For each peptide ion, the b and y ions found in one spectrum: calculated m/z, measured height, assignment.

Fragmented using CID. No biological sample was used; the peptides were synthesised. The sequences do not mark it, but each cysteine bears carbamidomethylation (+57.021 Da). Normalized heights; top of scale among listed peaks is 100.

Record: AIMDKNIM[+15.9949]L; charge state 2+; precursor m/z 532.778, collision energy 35
BEGIN PEAKS
  185.128,18.0 = b2
  279.137,13.0 = y2
  280.149,2.0 = b5++
  316.169,6.0 = b3
  375.197,7.0 = y6++
  392.221,4.0 = y3
  393.713,3.0 = b7++
  431.196,5.0 = b4
  440.717,53.0 = y7++
  467.230,100.0 = b8++
  497.259,6.0 = y8++
  506.264,6.0 = y4
  559.291,7.0 = b5
  634.359,4.0 = y5
  673.334,4.0 = b6
  749.386,32.0 = y6
  786.418,26.0 = b7
  880.427,80.0 = y7
  933.453,11.0 = b8
END PEAKS

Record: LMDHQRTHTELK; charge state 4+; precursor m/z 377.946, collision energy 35
BEGIN PEAKS
  147.113,1.0 = y1
  245.132,6.0 = b2
  260.197,10.0 = y2
  261.131,2.0 = b6+++
  338.189,2.0 = y8+++
  340.500,2.0 = b8+++
  360.159,4.0 = b3
  364.701,2.0 = y6++
  383.876,16.0 = y9+++
  417.196,38.0 = b10+++
  422.218,76.0 = y10+++
  454.891,4.0 = b11+++
  465.898,100.0 = y11+++
  490.287,1.0 = y4
  497.218,2.0 = b4
  506.780,2.0 = y8++
  510.246,4.0 = b8++
  575.310,1.0 = y9++
  625.276,4.0 = b5
  632.823,1.0 = y10++
END PEAKS

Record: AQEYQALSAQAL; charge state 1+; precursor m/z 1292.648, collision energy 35
BEGIN PEAKS
  492.209,2.0 = b4
  602.351,2.0 = y6
  620.267,2.0 = b5
  673.388,3.0 = y7
  691.305,5.0 = b6
  801.446,3.0 = y8
  804.389,20.0 = b7
  891.421,14.0 = b8
  962.458,34.0 = b9
  964.510,3.0 = y9
  1090.516,45.0 = b10
  1161.553,100.0 = b11
END PEAKS

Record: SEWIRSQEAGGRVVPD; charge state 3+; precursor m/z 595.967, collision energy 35
BEGIN PEAKS
  217.082,2.0 = b2
  231.098,13.0 = y2
  403.161,1.0 = b3
  444.222,3.0 = b7++
  508.743,3.0 = b8++
  514.262,1.0 = y10++
  516.245,2.0 = b4
  544.262,6.0 = b9++
  557.778,3.0 = y11++
  572.773,1.0 = b10++
  585.336,2.0 = y5
  635.829,4.0 = y12++
  642.357,2.0 = y6
  672.346,2.0 = b5
  692.371,3.0 = y13++
  699.378,6.0 = y7
  728.868,4.0 = b13++
  770.416,5.0 = y8
  778.402,100.0 = b14++
  785.410,20.0 = y14++
  826.929,8.0 = b15++
  849.932,1.0 = y15++
END PEAKS

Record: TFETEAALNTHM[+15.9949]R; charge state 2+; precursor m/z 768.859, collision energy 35
BEGIN PEAKS
  249.123,9.0 = b2
  322.154,14.1 = y2
  378.166,12.8 = b3
  459.213,21.8 = y3
  465.235,2.6 = y8++
  479.214,6.4 = b4
  529.756,5.1 = y9++
  560.261,41.0 = y4
  580.280,44.9 = y10++
  608.256,11.5 = b5
  644.801,55.1 = y11++
  674.304,100.0 = y5
  679.293,15.4 = b6
  681.803,2.6 = b12++
  718.335,11.5 = y12++
  750.330,41.0 = b7
  787.388,83.3 = y6
  858.425,98.7 = y7
  863.415,17.9 = b8
  929.462,94.9 = y8
  977.457,9.0 = b9
  1058.505,32.1 = y9
  1078.505,11.5 = b10
  1159.552,32.1 = y10
  1215.564,21.8 = b11
  1288.595,16.7 = y11
  1362.599,11.5 = b12
END PEAKS

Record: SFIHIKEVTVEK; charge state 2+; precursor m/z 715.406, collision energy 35
BEGIN PEAKS
  235.108,4.0 = b2
  276.155,9.1 = y2
  348.192,2.0 = b3
  352.695,2.0 = y6++
  363.719,3.0 = b6++
  375.224,12.1 = y3
  416.742,3.0 = y7++
  428.240,3.0 = b7++
  473.284,5.1 = y8++
  476.271,16.2 = y4
  477.774,6.1 = b8++
  485.251,39.4 = b4
  528.298,4.0 = b9++
  541.814,78.8 = y9++
  575.340,14.1 = y5
  577.832,6.1 = b10++
  598.335,100.0 = b5
  642.353,16.2 = b11++
  671.890,32.3 = y11++
  704.383,25.2 = y6
  726.430,5.1 = b6
  832.477,78.8 = y7
  855.472,8.1 = b7
  945.562,58.6 = y8
  954.541,21.2 = b8
  1055.588,10.1 = b9
  1082.620,36.4 = y9
  1154.657,34.4 = b10
  1195.704,4.0 = y10
  1283.699,24.2 = b11
END PEAKS

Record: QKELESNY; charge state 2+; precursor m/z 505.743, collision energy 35
BEGIN PEAKS
  182.081,72.7 = y1
  296.124,27.3 = y2
  383.156,81.8 = y3
  386.203,9.1 = b3
  415.206,100.0 = b7++
  441.714,72.7 = y7++
  499.287,9.1 = b4
  512.199,18.2 = y4
  628.330,36.4 = b5
  715.362,18.2 = b6
  754.325,27.3 = y6
  829.405,54.5 = b7
END PEAKS

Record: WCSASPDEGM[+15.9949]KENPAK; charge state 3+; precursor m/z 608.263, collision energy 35
BEGIN PEAKS
  315.203,1.0 = y3
  343.695,3.0 = y6++
  347.117,18.0 = b2
  429.246,3.0 = y4
  434.149,2.0 = b3
  445.724,5.0 = y8++
  510.245,22.0 = y9++
  558.288,3.0 = y5
  567.758,1.0 = y10++
  592.218,2.0 = b5
  616.285,23.0 = y11++
  659.801,22.0 = y12++
  686.383,1.0 = y6
  695.319,23.0 = y13++
  738.835,100.0 = y14++
  804.298,6.0 = b7
  818.851,27.0 = y15++
  838.838,2.0 = b15++
END PEAKS

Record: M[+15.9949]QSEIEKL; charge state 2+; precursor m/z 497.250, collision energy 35
BEGIN PEAKS
  260.197,45.0 = y2
  276.101,41.0 = b2
  363.133,9.0 = b3
  389.239,34.0 = y3
  423.732,5.0 = y7++
  431.702,12.0 = b7++
  502.324,15.0 = y4
  605.260,26.0 = b5
  631.366,19.0 = y5
  718.398,100.0 = y6
  734.303,65.0 = b6
  846.457,5.0 = y7
  862.398,13.0 = b7
END PEAKS

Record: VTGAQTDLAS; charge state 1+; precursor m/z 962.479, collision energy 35
BEGIN PEAKS
  457.241,4.0 = b5
  558.288,3.0 = b6
  634.304,3.0 = y6
  673.315,16.0 = b7
  705.341,1.0 = y7
  762.363,4.0 = y8
  786.399,49.0 = b8
  857.436,100.0 = b9
  863.411,1.0 = y9
END PEAKS

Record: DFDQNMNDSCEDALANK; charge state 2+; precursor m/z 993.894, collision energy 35
BEGIN PEAKS
  332.193,35.0 = y3
  378.130,5.0 = b3
  445.277,30.0 = y4
  506.188,8.0 = b4
  516.314,20.0 = y5
  618.762,2.0 = y11++
  620.231,16.0 = b5
  631.341,24.0 = y6
  684.282,3.0 = y12++
  741.303,3.0 = y13++
  751.272,42.0 = b6
  760.384,19.0 = y7
  805.333,29.0 = y14++
  862.846,35.0 = y15++
  865.315,15.0 = b7
  920.414,31.0 = y8
  936.380,6.0 = y16++
  980.341,19.0 = b8
  1007.446,53.0 = y9
  1067.373,9.0 = b9
  1122.473,54.0 = y10
  1227.404,5.0 = b10
  1236.516,100.0 = y11
  1356.447,9.0 = b11
  1367.557,48.0 = y12
  1471.474,13.0 = b12
  1481.599,45.0 = y13
  1542.511,17.0 = b13
  1609.658,1.0 = y14
  1655.595,45.0 = b14
  1724.685,1.0 = y15
  1726.632,22.0 = b15
  1840.675,10.0 = b16
END PEAKS